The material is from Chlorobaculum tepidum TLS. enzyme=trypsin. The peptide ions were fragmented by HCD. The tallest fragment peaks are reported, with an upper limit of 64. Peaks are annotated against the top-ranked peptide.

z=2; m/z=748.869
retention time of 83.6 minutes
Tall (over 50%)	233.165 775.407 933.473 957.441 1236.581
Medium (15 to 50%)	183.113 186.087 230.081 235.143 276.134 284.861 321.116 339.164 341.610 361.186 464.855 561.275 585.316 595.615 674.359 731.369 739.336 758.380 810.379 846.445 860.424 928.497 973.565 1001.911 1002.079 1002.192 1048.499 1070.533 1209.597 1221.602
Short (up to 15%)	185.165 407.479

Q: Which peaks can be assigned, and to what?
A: 561.28 (y5) | 674.36 (y6 +L) | 775.41 (y7 +T) | 846.45 (y8 +A) | 933.47 (y9 +S) | 1048.50 (y10 +D) | 1236.58 (y12 +ST) | 758.38 (y7-NH3) | 233.17 (a2) | 186.09 (int. NA)

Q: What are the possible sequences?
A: LFSTDSATLNANSR, 0.99